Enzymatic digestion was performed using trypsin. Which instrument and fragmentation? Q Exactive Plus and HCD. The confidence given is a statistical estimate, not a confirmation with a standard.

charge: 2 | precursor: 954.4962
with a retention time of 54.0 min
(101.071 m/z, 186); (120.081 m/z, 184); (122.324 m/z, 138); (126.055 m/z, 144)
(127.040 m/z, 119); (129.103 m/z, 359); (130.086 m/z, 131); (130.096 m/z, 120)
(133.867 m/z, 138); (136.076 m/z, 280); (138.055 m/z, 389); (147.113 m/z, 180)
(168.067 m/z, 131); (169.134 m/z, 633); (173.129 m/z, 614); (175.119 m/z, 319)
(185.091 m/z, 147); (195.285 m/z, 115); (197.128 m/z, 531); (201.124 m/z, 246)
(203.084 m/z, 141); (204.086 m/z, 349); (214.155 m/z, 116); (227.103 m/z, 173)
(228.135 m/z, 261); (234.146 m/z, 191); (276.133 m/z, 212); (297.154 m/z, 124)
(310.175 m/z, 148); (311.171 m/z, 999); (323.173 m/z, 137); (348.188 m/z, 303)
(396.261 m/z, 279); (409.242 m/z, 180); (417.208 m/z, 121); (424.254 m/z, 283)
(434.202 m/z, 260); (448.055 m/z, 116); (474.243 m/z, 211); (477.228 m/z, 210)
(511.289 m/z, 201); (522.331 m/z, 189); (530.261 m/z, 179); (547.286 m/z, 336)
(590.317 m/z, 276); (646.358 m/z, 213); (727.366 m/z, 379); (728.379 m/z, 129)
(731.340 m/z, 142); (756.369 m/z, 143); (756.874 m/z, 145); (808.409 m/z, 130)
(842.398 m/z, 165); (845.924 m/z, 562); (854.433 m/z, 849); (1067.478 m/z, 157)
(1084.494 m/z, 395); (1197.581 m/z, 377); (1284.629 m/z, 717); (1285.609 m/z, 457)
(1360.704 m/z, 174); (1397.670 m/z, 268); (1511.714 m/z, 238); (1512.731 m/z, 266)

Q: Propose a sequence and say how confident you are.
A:
1) TVPVNLSLNQDHLENSK	0.99

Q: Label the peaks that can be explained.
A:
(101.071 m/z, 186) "imm Q"; (120.081 m/z, 184) "unknown"; (122.324 m/z, 138) "unknown"; (126.055 m/z, 144) "unknown"
(127.040 m/z, 119) "unknown"; (129.103 m/z, 359) "y1-H2O"; (130.086 m/z, 131) "y1-NH3"; (130.096 m/z, 120) "unknown"
(133.867 m/z, 138) "unknown"; (136.076 m/z, 280) "unknown"; (138.055 m/z, 389) "unknown"; (147.113 m/z, 180) "y1"
(168.067 m/z, 131) "unknown"; (169.134 m/z, 633) "unknown"; (173.129 m/z, 614) "a2"; (175.119 m/z, 319) "unknown"
(185.091 m/z, 147) "unknown"; (195.285 m/z, 115) "unknown"; (197.128 m/z, 531) "unknown"; (201.124 m/z, 246) "b2"
(203.084 m/z, 141) "unknown"; (204.086 m/z, 349) "unknown"; (214.155 m/z, 116) "unknown"; (227.103 m/z, 173) "unknown"
(228.135 m/z, 261) "unknown"; (234.146 m/z, 191) "y2"; (276.133 m/z, 212) "unknown"; (297.154 m/z, 124) "unknown"
(310.175 m/z, 148) "unknown"; (311.171 m/z, 999) "internal PVN"; (323.173 m/z, 137) "unknown"; (348.188 m/z, 303) "y3"
(396.261 m/z, 279) "unknown"; (409.242 m/z, 180) "unknown"; (417.208 m/z, 121) "unknown"; (424.254 m/z, 283) "internal PVNL"
(434.202 m/z, 260) "unknown"; (448.055 m/z, 116) "unknown"; (474.243 m/z, 211) "unknown"; (477.228 m/z, 210) "y4"
(511.289 m/z, 201) "b5"; (522.331 m/z, 189) "unknown"; (530.261 m/z, 179) "unknown"; (547.286 m/z, 336) "unknown"
(590.317 m/z, 276) "y5"; (646.358 m/z, 213) "unknown"; (727.366 m/z, 379) "y6"; (728.379 m/z, 129) "unknown"
(731.340 m/z, 142) "unknown"; (756.369 m/z, 143) "y13(2+)"; (756.874 m/z, 145) "y13(2+) isotope"; (808.409 m/z, 130) "unknown"
(842.398 m/z, 165) "y7"; (845.924 m/z, 562) "y15-NH3(2+)"; (854.433 m/z, 849) "y15(2+)"; (1067.478 m/z, 157) "y9-NH3"
(1084.494 m/z, 395) "y9"; (1197.581 m/z, 377) "y10"; (1284.629 m/z, 717) "y11"; (1285.609 m/z, 457) "unknown"
(1360.704 m/z, 174) "unknown"; (1397.670 m/z, 268) "unknown"; (1511.714 m/z, 238) "unknown"; (1512.731 m/z, 266) "unknown"

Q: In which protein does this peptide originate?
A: Grainyhead-like protein 2 homolog (GRHL2, Q6ISB3), residues 119 to 135.